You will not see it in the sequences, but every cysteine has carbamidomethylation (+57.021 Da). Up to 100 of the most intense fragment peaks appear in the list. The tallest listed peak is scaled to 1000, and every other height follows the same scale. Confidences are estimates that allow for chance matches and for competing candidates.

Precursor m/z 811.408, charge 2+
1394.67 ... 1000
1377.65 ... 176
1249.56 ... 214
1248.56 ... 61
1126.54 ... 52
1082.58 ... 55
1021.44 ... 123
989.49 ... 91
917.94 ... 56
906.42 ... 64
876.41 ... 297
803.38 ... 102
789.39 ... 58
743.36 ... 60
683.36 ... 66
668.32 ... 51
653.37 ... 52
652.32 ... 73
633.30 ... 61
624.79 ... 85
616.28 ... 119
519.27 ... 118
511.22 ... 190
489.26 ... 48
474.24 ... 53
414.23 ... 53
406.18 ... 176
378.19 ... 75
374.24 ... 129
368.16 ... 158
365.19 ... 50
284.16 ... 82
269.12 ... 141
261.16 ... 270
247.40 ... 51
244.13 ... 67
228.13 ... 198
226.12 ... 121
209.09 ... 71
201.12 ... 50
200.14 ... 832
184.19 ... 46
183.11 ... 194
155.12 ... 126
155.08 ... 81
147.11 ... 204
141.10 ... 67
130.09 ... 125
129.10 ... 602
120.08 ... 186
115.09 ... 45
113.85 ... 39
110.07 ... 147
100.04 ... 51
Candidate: NLPGNHISHYDLNK
Confidence: confident
Modified residues: none | Formula: C71H108N22O22 | Intensity explained: 71% | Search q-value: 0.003 | From protein: Mannosyltransferase complex subunit (DASC09_017450, A0AAV5QHK2) | Residues: 73-86 | Observed mass: 1620.801 Da | Order not fixed by the main ion series: N1-L2, P3-N5
Peak annotations:
1394.67 → y12
200.14 → a2
129.10 → y1-H2O
876.41 → y7
261.16 → y2
147.11 → y1
228.13 → b2
183.11 → internal IS-H2O
1377.65 → y12-NH3
406.18 → internal PGNH
110.07 → imm(H)
269.12 → internal PGN
374.24 → y3
130.09 → y1-NH3
616.28 → b6-NH3
519.27 → internal PGNHI
989.49 → y8
624.79 → b11 2+
155.08 → internal PG
652.32 → y5
244.13 → y2-NH3
1248.56 → b11
633.30 → b6
789.39 → y6
1126.54 → y9
201.12 → internal IS
365.19 → b4-NH3
489.26 → y4

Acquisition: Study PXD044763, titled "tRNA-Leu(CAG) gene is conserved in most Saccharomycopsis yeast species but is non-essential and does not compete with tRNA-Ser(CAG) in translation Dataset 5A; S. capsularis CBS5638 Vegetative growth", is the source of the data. Sampled organism(s): Saccharomycopsis capsularis. Experimental condition: strain: CBS5638; material: cells; time: 3 days (vegetative growth); medium: YPD agar. Digest: trypsin. The measurements were made on Q Exactive. Fragments with a clear isotope pattern were recalculated as singly charged ions.